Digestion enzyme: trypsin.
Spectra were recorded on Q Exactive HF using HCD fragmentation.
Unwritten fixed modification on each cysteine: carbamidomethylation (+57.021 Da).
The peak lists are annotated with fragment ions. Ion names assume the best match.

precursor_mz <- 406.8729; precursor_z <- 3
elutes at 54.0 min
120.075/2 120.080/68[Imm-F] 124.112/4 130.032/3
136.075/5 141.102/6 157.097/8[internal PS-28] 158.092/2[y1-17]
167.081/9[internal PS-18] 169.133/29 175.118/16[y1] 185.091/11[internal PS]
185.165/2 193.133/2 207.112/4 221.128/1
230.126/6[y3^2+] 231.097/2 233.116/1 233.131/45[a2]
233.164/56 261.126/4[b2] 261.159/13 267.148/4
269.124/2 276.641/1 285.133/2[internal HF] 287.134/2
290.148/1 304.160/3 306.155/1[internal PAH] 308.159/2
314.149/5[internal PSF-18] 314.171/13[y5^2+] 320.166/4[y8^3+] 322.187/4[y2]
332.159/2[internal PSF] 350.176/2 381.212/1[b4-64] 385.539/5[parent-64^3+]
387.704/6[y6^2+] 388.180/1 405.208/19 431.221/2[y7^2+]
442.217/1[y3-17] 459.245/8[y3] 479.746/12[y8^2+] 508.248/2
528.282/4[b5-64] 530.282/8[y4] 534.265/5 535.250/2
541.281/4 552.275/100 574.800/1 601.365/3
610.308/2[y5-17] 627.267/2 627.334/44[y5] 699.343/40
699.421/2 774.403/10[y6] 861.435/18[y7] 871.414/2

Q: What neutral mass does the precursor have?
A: Evaluating 3 × (m/z − 1.00728) gives 1217.597 Da.

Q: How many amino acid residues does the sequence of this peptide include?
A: 10 residues long.

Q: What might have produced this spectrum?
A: M(ox)LPSFPAHFR
Confidence: 99%